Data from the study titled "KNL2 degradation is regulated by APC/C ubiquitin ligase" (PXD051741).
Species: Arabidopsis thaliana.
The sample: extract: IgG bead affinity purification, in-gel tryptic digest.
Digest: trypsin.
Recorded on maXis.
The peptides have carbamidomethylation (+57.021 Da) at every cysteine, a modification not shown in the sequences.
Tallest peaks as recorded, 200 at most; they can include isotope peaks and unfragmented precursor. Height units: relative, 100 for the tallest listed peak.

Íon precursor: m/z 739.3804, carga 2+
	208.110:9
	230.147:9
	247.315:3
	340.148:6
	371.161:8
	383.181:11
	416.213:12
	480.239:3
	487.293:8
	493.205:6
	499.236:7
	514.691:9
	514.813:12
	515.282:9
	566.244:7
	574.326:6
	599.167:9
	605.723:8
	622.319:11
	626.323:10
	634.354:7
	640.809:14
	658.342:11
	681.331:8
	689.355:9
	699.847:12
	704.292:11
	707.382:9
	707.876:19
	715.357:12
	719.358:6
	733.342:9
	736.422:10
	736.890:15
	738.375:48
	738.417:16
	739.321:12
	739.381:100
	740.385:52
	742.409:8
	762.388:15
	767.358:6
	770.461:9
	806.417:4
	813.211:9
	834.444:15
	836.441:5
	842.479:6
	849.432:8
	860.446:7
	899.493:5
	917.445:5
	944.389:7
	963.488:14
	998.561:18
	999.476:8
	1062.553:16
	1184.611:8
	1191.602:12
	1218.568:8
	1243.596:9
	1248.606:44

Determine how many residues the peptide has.
Residues: 14.

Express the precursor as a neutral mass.
That works out to 1476.746 Da: (m/z − 1.00728) × 2.

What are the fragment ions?
y(6) (634.354), y(8) (834.444), y(9) (963.488), y(10) (1062.553), y(11) (1191.602), y(12) (1248.606), b(2) (230.147), b(4) (416.213), b(5) (515.282), b(7) (715.357), b(12) (1218.568), y(12)-CH4SO (1184.611), b(6)-H2O (626.323), p-CH4SO 2+ (707.382), p 2+ (739.381)

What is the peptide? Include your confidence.
TKGEVEAEM(ox)AGVLK
P(correct): 0.99

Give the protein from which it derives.
Acetyl-coenzyme A carboxylase carboxyl transferase subunit alpha, chloroplastic (CAC3, Q9LD43), residues 608 to 621; the same sequence is also encoded elsewhere (other genes: 1).